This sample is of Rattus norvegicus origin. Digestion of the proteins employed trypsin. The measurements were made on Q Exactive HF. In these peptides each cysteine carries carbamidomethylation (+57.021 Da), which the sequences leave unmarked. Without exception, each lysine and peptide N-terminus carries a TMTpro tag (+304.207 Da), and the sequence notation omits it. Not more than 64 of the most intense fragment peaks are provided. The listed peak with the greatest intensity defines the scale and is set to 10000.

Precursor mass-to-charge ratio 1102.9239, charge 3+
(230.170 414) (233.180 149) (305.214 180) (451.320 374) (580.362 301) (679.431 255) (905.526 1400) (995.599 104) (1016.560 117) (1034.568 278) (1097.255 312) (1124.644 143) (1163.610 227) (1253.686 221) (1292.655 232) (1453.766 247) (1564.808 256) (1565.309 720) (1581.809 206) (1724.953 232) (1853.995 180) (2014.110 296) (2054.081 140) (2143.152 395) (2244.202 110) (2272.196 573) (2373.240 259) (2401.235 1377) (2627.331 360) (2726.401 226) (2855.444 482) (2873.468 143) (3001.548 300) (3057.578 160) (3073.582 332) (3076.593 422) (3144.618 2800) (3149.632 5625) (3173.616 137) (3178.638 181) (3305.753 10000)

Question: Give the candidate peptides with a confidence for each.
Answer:
* EEKEEAEEKEEEPEVEK	0.99

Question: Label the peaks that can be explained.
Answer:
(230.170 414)[none] (233.180 149)[none] (305.214 180)[cleaved tag] (451.320 374)[y1] (580.362 301)[y2] (679.431 255)[y3] (905.526 1400)[y5] (995.599 104)[b3] (1016.560 117)[y6-H2O] (1034.568 278)[y6] (1097.255 312)[prec-NH3^3+] (1124.644 143)[b4] (1163.610 227)[y7] (1253.686 221)[b5] (1292.655 232)[y8] (1453.766 247)[b7] (1564.808 256)[b8-H2O] (1565.309 720)[none] (1581.809 206)[none] (1724.953 232)[y9] (1853.995 180)[y10] (2014.110 296)[none] (2054.081 140)[y12] (2143.152 395)[none] (2244.202 110)[none] (2272.196 573)[none] (2373.240 259)[none] (2401.235 1377)[none] (2627.331 360)[none] (2726.401 226)[none] (2855.444 482)[none] (2873.468 143)[none] (3001.548 300)[none] (3057.578 160)[none] (3073.582 332)[none] (3076.593 422)[none] (3144.618 2800)[none] (3149.632 5625)[none] (3173.616 137)[none] (3178.638 181)[none] (3305.753 10000)[none]

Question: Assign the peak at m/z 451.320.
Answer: The peak at m/z 451.320 is assigned to y1, which represents the last residue (K), charge 1+.

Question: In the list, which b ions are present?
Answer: b3, b4, b5 and b7.

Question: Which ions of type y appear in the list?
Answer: y1, y2, y3, y5, y6, y7, y8, y9, y10 and y12.

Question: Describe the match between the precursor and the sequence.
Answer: The mass error is -0.3 ppm, as the calculated m/z is 1102.9242.